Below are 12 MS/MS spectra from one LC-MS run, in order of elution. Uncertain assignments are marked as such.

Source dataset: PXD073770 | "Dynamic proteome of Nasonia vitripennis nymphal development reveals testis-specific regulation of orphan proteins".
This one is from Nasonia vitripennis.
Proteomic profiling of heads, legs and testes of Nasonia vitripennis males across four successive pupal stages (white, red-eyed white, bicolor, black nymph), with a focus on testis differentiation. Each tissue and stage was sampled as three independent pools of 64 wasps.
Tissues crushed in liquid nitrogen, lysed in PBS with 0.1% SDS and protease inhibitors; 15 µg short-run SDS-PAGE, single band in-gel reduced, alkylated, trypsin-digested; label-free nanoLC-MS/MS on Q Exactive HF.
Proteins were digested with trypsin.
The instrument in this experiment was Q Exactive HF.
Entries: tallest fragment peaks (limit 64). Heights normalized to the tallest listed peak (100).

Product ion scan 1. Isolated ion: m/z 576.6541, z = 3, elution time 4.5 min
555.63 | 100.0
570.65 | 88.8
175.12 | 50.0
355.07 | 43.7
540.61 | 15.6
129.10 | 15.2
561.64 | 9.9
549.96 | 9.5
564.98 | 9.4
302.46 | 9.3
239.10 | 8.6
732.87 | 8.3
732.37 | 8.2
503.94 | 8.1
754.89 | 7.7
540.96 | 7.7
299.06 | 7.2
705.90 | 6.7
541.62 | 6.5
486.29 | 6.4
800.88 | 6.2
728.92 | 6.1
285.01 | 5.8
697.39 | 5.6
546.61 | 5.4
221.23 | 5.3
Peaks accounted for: no assignments
Candidate sequences: no confident match
Neutral mass: 1726.940 Da

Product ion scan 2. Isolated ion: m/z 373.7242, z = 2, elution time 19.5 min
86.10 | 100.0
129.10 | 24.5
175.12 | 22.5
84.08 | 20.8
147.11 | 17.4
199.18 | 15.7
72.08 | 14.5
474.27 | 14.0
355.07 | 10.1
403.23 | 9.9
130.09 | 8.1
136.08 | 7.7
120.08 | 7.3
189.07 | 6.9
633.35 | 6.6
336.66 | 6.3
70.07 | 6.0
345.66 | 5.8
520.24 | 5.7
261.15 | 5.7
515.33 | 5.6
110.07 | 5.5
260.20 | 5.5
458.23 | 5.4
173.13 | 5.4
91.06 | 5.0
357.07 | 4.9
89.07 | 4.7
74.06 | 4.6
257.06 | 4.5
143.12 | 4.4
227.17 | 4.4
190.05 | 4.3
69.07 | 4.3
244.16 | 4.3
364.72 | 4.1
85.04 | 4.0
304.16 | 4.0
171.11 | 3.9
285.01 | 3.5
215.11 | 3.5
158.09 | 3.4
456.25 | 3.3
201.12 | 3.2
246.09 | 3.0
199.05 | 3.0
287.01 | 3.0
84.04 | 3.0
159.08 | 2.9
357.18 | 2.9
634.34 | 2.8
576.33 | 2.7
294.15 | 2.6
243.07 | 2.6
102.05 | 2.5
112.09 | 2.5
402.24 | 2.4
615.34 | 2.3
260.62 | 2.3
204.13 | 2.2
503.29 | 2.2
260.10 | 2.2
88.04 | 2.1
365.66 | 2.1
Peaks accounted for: immonium T = 74.06; immonium K-NH3 = 84.08; immonium L/I = 86.10; y1-H2O = 129.10; y1-NH3 = 130.09; a2 = 143.12; y1 = 147.11; b2 = 171.11; y2 = 204.13; a3 = 244.16; y3 = 261.15; precursor-H2O++ = 364.72; y6 = 576.33; y7-H2O = 615.34; y7 = 633.35
Candidate sequences:
1. IGTTIGGK - fair
Neutral mass: 745.434 Da

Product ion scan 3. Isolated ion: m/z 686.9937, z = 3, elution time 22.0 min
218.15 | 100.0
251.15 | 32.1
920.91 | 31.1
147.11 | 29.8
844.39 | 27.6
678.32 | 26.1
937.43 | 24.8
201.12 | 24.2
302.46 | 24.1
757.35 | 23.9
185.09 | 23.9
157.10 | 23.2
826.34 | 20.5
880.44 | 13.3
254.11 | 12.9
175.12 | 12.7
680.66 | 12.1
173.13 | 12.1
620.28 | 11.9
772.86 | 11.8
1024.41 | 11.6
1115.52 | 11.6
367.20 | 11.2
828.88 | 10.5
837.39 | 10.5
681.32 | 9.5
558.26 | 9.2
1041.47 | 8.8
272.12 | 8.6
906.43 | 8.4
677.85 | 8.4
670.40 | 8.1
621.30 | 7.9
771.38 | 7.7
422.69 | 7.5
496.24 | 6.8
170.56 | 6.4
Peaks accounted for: y1 = 147.11; a2 = 157.10; b2 = 185.09; y2-NH3 = 201.12; y2 = 218.15; b3-H2O = 254.11; b3 = 272.12; b4-H2O = 367.20; y8++ = 422.69; b5-H2O = 496.24; b11++ = 558.26; y6 = 620.28; precursor-H2O+++ = 680.66; y7 = 757.35; b7 = 771.38; y15++ = 772.86; y16-NH3++ = 828.88; y16++ = 837.39; y8 = 844.39; b18++ = 920.91; y18++ = 937.43; b11 = 1115.52
Candidate sequences:
1. SPSIEKEGATDVSHSEADAK at M+1 - good
Formula: C84H136N24O36; Monoisotopic mass: 2056.9549 Da; Neutral mass: 2057.959 Da (M+1 peak); Stretches of unproven order: S1-P2, K6-E7, G8-D11, S15-D18

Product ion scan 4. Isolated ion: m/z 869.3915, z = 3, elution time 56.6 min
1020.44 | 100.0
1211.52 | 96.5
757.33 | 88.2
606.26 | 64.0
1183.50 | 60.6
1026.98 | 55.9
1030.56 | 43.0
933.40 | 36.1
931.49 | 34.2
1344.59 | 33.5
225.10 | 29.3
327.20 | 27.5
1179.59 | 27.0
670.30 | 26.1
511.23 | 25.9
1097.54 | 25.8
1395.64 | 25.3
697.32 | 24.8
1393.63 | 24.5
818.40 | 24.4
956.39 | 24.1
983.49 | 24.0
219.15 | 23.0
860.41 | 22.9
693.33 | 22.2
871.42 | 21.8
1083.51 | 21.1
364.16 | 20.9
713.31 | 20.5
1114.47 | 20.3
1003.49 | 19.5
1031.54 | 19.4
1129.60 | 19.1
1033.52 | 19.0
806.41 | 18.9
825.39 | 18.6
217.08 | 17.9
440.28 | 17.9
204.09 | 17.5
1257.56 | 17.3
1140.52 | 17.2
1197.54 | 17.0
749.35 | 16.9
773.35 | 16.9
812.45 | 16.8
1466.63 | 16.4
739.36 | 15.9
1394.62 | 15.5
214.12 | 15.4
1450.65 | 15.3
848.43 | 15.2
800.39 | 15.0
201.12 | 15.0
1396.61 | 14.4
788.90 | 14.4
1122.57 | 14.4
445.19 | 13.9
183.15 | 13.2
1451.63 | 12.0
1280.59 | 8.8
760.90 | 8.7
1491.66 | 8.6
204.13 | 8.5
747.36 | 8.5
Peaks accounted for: no assignments
Candidate sequences: no peptide assigned
Neutral mass: 2605.153 Da

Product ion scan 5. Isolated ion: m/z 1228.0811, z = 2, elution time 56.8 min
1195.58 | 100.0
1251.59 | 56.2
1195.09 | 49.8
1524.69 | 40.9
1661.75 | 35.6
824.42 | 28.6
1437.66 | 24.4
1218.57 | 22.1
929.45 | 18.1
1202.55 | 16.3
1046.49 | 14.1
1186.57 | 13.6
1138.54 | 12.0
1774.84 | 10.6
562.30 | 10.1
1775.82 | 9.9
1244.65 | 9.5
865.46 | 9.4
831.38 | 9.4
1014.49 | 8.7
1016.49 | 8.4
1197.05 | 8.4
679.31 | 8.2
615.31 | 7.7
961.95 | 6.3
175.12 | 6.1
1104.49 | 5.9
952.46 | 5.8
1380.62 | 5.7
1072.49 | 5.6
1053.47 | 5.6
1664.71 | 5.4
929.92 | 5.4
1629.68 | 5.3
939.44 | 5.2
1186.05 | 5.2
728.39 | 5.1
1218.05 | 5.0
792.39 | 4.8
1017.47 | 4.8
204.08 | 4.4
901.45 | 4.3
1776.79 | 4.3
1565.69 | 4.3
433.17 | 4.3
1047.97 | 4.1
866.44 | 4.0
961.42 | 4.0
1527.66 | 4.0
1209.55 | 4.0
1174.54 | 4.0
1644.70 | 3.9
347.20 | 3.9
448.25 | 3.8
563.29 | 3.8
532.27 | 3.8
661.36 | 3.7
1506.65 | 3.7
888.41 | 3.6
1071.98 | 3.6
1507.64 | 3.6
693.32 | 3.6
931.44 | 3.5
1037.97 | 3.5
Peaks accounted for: no assignments
Candidate sequences: unassigned
Neutral mass: 2454.148 Da
Some peaks fit a peptide that may have been co-isolated: FVDGLM[+15.9949]IHSGEPTNDYVNTATR (2+), giving y1 = 175.12; y5 = 562.30; y6 = 661.36; b6 = 679.31; y7 = 824.42; b8 = 929.45; b9 = 1016.49; b11 = 1202.55; y11 = 1251.59; y13 = 1437.66; y14 = 1524.69; y15 = 1661.75; y16 = 1774.84

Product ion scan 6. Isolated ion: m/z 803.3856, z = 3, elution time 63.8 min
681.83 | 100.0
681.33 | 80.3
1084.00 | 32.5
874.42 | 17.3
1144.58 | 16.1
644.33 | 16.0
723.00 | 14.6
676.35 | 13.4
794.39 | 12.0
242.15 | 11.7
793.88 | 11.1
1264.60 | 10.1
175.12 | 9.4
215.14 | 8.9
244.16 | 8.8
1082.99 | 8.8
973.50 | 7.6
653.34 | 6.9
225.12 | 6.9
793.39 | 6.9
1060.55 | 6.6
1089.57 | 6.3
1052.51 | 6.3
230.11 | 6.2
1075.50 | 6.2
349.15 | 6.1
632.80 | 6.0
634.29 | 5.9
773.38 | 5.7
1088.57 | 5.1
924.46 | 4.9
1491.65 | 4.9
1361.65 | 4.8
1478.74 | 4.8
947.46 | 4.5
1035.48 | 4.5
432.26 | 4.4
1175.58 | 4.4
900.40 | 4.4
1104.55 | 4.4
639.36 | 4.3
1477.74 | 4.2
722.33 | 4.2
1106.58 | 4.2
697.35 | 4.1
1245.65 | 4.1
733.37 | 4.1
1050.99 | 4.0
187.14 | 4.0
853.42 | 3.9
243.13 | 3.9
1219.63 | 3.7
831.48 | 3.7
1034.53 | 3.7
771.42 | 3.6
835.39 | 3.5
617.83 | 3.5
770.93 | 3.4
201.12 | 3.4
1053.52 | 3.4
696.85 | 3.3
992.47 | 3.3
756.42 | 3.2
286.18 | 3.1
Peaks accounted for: no assignments
Candidate sequences: unassigned
Neutral mass: 2407.135 Da

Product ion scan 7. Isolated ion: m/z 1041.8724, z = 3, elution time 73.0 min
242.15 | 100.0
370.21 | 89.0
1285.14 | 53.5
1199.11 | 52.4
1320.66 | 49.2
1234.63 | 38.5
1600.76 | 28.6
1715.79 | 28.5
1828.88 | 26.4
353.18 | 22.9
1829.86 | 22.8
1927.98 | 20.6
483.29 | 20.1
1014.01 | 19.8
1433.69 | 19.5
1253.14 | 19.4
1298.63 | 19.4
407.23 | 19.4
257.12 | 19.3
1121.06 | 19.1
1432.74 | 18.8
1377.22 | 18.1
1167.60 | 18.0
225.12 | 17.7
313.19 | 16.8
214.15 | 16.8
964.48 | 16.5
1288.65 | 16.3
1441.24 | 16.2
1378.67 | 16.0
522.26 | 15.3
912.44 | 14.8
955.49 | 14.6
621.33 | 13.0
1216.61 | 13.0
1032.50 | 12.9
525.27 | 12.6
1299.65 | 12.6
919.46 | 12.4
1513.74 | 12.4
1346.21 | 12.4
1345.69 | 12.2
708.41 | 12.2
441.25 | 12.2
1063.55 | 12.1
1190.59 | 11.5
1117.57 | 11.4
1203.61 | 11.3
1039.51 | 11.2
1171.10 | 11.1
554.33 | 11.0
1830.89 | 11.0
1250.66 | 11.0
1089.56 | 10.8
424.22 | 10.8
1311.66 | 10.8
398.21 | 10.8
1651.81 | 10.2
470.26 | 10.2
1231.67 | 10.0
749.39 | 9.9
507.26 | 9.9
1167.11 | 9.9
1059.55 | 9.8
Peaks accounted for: no assignments
Candidate sequences: unknown
Neutral mass: 3122.595 Da

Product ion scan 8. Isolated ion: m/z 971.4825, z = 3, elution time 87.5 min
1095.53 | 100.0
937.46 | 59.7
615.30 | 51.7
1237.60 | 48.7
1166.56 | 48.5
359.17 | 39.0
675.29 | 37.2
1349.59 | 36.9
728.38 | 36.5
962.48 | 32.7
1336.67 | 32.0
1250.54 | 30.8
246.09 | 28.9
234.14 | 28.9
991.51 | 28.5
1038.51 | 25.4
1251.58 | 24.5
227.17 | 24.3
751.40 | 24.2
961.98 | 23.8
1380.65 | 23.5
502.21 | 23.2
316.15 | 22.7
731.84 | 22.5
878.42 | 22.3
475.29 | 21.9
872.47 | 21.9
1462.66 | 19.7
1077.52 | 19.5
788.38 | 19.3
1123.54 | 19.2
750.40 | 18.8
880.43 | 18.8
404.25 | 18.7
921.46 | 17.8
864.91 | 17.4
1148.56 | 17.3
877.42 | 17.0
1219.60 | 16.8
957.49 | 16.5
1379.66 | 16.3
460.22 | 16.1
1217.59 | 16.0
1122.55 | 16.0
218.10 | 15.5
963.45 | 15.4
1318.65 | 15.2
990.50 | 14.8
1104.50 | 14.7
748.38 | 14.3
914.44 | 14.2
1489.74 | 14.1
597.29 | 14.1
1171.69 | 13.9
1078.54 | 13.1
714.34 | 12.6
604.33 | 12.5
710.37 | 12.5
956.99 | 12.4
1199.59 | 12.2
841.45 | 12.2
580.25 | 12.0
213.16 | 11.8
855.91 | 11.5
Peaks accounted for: no assignments
Candidate sequences: unassigned
Neutral mass: 2911.426 Da

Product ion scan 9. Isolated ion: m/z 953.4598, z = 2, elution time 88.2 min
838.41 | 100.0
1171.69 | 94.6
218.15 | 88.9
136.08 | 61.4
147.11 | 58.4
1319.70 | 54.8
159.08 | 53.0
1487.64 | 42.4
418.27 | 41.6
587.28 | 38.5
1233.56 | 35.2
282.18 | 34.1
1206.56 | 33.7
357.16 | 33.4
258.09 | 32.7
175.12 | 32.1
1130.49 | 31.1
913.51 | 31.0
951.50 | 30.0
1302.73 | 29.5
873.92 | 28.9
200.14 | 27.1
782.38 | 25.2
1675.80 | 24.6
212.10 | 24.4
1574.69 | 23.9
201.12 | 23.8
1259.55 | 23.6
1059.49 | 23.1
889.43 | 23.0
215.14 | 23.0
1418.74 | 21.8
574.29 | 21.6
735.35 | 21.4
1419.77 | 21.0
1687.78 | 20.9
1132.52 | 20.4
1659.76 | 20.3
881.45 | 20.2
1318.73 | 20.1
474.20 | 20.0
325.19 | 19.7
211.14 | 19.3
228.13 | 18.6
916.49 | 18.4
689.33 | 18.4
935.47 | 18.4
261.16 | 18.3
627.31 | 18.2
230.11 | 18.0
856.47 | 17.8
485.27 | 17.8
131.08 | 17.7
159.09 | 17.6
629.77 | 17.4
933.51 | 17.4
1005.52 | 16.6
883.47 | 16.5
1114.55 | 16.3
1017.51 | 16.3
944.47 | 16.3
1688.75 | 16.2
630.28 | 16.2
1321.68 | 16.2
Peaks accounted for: no assignments
Candidate sequences: not identified
Neutral mass: 1904.905 Da

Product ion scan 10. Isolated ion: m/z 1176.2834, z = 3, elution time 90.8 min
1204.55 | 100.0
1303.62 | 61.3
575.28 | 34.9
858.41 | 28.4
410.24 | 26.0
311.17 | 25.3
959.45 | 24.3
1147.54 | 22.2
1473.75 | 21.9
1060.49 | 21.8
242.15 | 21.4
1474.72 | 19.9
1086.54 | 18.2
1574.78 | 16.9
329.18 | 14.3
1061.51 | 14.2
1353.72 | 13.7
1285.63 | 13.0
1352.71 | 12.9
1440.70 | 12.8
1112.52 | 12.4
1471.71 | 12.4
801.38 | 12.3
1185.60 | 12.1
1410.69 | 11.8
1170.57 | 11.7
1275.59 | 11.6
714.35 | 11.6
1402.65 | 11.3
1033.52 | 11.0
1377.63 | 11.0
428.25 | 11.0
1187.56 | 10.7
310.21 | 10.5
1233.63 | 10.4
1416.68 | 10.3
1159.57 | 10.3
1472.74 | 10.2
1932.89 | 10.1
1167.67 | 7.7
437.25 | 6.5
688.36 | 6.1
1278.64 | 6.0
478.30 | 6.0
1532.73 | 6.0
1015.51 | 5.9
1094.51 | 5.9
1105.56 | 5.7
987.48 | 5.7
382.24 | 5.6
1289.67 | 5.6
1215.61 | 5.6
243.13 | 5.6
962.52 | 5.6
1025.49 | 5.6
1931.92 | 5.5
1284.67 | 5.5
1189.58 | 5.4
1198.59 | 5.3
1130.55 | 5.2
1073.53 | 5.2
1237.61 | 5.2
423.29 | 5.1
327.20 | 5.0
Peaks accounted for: no assignments
Candidate sequences: no confident match
Neutral mass: 3525.828 Da

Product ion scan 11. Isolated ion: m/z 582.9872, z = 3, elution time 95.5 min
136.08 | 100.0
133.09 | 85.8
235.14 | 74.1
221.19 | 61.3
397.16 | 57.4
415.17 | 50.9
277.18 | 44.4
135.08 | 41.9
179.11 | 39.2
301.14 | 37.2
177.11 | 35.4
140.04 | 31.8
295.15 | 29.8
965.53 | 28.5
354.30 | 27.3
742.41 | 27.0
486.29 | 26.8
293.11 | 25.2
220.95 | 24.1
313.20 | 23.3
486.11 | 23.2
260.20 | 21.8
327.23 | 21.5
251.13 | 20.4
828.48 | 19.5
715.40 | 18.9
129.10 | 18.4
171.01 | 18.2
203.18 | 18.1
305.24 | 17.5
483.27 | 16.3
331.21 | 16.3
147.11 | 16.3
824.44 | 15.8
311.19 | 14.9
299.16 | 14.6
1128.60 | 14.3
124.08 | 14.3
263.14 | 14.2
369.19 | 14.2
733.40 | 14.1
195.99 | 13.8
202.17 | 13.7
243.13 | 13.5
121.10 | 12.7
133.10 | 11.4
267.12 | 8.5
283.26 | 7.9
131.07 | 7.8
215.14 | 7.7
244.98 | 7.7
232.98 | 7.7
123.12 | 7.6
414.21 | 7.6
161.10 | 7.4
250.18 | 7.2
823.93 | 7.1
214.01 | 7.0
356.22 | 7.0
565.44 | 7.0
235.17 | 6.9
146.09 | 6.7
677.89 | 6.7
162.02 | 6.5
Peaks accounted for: no assignments
Candidate sequences: not identified
Neutral mass: 1745.940 Da

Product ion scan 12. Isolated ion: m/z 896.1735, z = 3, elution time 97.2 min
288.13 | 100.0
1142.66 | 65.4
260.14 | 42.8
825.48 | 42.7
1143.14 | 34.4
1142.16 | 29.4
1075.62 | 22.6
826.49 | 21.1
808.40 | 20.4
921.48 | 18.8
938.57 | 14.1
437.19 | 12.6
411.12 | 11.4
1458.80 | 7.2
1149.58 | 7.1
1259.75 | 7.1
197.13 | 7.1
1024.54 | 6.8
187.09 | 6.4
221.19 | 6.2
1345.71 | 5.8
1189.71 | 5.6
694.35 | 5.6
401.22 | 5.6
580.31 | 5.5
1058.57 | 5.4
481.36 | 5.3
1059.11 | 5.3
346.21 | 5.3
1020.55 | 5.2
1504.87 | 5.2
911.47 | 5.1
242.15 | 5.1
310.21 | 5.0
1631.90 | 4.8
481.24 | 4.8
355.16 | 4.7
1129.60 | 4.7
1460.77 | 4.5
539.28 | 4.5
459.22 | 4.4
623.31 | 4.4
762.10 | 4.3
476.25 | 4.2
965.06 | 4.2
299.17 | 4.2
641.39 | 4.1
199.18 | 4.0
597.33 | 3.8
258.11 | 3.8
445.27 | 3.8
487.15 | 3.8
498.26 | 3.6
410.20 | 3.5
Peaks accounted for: no assignments
Candidate sequences: unknown
Neutral mass: 2685.499 Da
Some peaks fit a peptide that may have been co-isolated: TWLPAGEALLQMIAIHLPSPVVAQK (3+), giving b2 = 288.13; y3 = 346.21; b3 = 401.22; y9 = 938.57; y10 = 1075.62; y12 = 1259.75